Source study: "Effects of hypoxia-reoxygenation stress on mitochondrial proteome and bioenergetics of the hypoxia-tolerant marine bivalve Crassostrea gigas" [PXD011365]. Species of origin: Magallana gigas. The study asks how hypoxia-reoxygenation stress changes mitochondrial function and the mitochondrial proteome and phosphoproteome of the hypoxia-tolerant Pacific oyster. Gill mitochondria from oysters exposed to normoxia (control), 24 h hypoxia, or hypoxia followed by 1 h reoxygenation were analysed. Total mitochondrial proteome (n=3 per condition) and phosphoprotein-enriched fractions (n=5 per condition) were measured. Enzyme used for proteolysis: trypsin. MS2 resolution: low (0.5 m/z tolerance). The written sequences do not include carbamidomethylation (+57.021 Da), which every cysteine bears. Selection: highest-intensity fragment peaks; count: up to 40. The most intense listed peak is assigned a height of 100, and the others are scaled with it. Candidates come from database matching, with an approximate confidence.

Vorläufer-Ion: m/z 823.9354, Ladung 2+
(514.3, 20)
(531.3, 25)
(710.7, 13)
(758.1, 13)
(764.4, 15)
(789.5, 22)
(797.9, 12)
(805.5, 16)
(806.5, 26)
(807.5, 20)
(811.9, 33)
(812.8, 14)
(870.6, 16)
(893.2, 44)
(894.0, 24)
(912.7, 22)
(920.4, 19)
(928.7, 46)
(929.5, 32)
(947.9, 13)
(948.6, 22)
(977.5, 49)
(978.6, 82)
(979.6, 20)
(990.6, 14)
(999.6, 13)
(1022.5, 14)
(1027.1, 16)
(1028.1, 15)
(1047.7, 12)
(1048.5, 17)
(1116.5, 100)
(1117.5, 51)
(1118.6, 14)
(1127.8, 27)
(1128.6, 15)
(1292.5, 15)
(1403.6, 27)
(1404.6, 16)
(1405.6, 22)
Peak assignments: y6 at 764.4, y8 +GV at 920.4, y9 +G at 977.5, y12 +SDL at 1292.5, y13 +L at 1405.6, b13 at 1403.6, b13 iso1 at 1404.6
Sequences that fit:
- IQLSDLGGVEEYVPK | 90%
Bonds covered: 6 of 14 | Neutral mass: 1645.856 Da | Stretches of unproven order: I1-Q2, S4-L6, G8-V9, E10-V13, P14-K15